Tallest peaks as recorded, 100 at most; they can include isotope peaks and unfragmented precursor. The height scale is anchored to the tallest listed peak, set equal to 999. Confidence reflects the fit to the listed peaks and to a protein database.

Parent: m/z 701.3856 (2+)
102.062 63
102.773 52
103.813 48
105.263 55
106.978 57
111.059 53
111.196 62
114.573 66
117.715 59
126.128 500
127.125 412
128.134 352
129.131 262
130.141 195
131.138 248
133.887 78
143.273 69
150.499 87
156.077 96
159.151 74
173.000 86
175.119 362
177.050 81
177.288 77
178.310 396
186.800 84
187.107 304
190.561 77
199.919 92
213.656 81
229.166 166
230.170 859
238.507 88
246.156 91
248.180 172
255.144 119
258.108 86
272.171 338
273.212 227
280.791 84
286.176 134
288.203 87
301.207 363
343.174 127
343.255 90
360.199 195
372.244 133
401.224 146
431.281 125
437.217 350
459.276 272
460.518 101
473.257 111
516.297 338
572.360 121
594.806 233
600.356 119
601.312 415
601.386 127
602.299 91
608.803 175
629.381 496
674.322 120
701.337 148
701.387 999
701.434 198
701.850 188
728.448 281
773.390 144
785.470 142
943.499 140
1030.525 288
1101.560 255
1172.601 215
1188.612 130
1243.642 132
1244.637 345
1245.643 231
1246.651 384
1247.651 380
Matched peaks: y1 +R = 175.119 | y2 +A = 246.156 | y3 +N = 360.199 | y6 +GQE = 674.322 | y7 +V = 773.390 | y9 +GL = 943.499 | y10 +S = 1030.525 | y11 +A = 1101.560 | b1 +[TMT6plex]-A = 301.207 | b2 +A = 372.244 | b3 +S = 459.276 | b4 +G = 516.297 | b5 +L = 629.381 | b6 +V = 728.448 | b7 +G = 785.470 | y3-NH3 = 343.174 | a1 = 273.212 | a3 = 431.281 | a5 = 601.386 | precursor++ = 701.387 | cleaved tag = 230.170 | tag reporter = 126.128 | tag reporter = 127.125 | tag reporter = 128.134 | tag reporter = 129.131 | tag reporter = 130.141 | tag reporter = 131.138
Likeliest peptide: [TMT6plex]-AASGLVGQENAR [high]
Error: -0.6 ppm; Bonds covered: 10 of 11; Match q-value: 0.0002; Protein match: RuvB-like 1 (Ruvbl1, P60122); Taxon: Mus musculus; Observed mass: 1400.757 Da; Order not shown by the fragments: Q8-E9

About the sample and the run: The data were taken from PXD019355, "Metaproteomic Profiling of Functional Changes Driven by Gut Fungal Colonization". The material is from Mus musculus. Proteins were proteolysed with trypsin. The spectra come from Orbitrap Fusion Lumos, and fragmentation was by HCD.